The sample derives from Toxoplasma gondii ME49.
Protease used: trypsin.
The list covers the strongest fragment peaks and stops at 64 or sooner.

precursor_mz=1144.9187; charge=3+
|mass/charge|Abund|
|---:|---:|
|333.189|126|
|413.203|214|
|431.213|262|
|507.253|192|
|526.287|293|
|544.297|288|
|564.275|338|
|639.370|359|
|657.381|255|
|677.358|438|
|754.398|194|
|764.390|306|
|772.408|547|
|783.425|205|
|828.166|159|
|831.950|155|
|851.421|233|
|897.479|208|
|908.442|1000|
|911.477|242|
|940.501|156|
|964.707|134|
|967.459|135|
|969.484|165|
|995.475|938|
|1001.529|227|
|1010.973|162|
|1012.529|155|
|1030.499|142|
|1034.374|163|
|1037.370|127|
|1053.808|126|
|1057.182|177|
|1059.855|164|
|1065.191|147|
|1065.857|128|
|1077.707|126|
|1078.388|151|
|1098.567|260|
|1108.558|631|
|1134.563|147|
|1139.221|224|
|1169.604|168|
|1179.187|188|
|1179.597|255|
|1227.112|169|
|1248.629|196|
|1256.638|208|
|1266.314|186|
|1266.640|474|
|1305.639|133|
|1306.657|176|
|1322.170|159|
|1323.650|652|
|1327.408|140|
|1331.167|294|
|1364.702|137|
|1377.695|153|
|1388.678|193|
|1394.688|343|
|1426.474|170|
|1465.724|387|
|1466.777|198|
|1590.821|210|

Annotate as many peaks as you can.
y3 +GTR: 333.189
y5 +SS: 507.253
y6 +G: 564.275
y7 +L: 677.358
y8 +S: 764.390
y9 +S: 851.421
y10 +G: 908.442
y11 +S: 995.475
y12 +L: 1108.558
y13 +A: 1179.597
y15 +GS: 1323.650
y16 +A: 1394.688
y17 +A: 1465.724
y30++: 1331.167
y31++ +D: 1388.678
b4: 431.213
b5 +L: 544.297
b6 +L: 657.381
b7 +D: 772.408
b9 +PA: 940.501
b11 +SA: 1098.567
b12 +A: 1169.604
b13 +S: 1256.638
b15 +PL: 1466.777
y14-H2O: 1248.629
y15-H2O: 1305.639
y30-H2O++: 1322.170
b4-H2O: 413.203
b5-H2O: 526.287
b6-H2O: 639.370
b7-H2O: 754.398

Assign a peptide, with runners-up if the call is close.
1. TETVLLDPASAASPLTLESAAAGSALSGSSLGSSGTR (almost certain, 99%)

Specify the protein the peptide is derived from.
Transcription initiation factor TFIID complex subunit TAF8 (TAF8, A0A125YNW1), residues 120 to 156.

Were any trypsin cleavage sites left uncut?
Zero.

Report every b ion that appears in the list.
b4, b5, b6, b7, b9, b11, b12, b13 and b15.